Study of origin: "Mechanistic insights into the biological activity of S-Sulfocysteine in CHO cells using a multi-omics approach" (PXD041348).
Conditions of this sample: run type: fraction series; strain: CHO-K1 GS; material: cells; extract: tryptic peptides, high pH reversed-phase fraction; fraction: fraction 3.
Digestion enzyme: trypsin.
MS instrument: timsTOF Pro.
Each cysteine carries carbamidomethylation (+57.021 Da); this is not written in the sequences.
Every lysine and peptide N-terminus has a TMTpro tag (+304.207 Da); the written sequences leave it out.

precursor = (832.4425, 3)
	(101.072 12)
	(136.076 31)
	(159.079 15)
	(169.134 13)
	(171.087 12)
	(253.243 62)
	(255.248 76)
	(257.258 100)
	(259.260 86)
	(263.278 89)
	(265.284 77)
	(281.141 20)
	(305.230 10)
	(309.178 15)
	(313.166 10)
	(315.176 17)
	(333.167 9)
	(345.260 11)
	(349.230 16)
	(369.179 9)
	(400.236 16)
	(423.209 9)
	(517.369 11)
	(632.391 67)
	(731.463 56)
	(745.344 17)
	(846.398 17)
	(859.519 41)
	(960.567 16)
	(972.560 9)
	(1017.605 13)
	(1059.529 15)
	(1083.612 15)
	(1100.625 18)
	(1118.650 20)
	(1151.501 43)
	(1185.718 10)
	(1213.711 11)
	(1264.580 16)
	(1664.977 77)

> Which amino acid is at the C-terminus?
Arginine (R).

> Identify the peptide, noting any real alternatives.
  VIDVQTGTLISSMTSEEPQR [99%]

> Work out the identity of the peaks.
Q immonium = 101.072 | y(3) = 400.236 | b(2) = 517.369 | b(3) = 632.391 | b(4) = 731.463 | y(6) = 745.344 | y(7) = 846.398 | b(5) = 859.519 | b(6) = 960.567 | b(7) = 1017.605 | b(8)-H2O = 1100.625 | b(8) = 1118.650 | y(10) = 1151.501 | b(9)-H2O = 1213.711 | y(11) = 1264.580

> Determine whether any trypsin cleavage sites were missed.
There are none.

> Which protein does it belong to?
Protein FAN (Nsmaf, A0A8C2QBR7), residues 834 to 853 (not unique: other genes encoding it, 1).